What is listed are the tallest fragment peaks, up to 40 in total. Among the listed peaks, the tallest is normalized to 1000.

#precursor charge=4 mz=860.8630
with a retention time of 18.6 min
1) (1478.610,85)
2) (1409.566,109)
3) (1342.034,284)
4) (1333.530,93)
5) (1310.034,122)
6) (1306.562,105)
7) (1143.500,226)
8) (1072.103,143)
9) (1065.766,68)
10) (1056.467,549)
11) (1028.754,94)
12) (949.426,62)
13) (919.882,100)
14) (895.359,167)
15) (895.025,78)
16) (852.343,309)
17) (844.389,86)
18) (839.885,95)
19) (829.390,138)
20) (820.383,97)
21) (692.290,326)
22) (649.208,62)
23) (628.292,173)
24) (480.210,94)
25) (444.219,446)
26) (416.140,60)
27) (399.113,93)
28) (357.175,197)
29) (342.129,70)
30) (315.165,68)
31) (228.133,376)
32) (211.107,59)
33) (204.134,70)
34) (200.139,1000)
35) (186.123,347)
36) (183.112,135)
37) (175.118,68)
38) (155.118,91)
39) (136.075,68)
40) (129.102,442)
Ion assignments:
ion	m/z
y1-H2O	129.102
y2-H2O	186.123
a2	200.139
y2	204.134
b2-NH3	211.107
b2	228.133
y3-H2O	315.165
int(PED)	342.129
b3	357.175
y4	480.210
y6-CH4SO	628.292
y6	692.290
y7	820.383
y24+++	895.025
y24+++ isotope	895.359
y16++	919.882
y8	949.426
y28+++	1028.754
y24-CH4SO++	1310.034
y24-NH3++	1333.530
y24++	1342.034
y12	1409.566
Candidates:
#1 NLESEGKPEDEGSTEDEGKSDEEEKPDM(+15.99)EGK (90%)
Calculated monoisotopic mass: 3439.4217 Da; Protein: Transcription elongation factor A protein-like 5 (TCEAL5, Q5H9L2); Location: 17-47; Measured neutral mass: 3439.423 Da; Stretches of unproven order: N1-L2, S4-K7, P8-E15, D16-K19, S20-E23, P26-D27, M28-E29, G30-K31

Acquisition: The analysed material came from Homo sapiens. Sample details: clinical group: histologically normal; time: fetal; material: testis; extract: basic reversed-phase peptide fractionation; method: basic reversed-phase fractionation, LTQ Orbitrap Elite; fraction: 14. enzyme=trypsin. The data were collected using HCD fragmentation.